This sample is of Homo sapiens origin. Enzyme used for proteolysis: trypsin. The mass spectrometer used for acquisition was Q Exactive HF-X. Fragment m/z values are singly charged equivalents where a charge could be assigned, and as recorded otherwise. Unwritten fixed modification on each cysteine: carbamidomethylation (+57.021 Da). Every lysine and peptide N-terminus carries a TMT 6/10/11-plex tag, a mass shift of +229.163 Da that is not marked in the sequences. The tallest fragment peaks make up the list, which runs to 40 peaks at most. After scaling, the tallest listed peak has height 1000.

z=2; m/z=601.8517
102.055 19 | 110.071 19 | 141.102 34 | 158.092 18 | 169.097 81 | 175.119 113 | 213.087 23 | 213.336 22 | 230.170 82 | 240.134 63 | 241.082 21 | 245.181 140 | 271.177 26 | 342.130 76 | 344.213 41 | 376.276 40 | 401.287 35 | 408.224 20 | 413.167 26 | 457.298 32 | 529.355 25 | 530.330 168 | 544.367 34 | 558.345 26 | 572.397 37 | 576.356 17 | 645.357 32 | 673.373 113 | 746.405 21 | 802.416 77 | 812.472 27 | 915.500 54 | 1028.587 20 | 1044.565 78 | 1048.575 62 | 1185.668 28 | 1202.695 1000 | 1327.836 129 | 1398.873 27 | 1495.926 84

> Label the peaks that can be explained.
175.119 [y1+] | 401.287 [y3+] | 530.330 [y4+] | 645.357 [y5+] | 746.405 [y6+] | 344.213 [b1+] | 457.298 [b2+] | 558.345 [b3+] | 673.373 [b4+] | 802.416 [b5+] | 915.500 [b6+] | 1028.587 [b7+] | 158.092 [y1-NH3+] | 271.177 [y2-NH3+] | 1202.695 [parent+] | 102.055 [imm. E] | 230.170 [cleaved tag]

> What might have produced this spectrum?
NITN[Deamidated]ELLR - 99%

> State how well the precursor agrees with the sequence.
Using the theoretical m/z of 601.8507, one obtains an error of +1.6 ppm.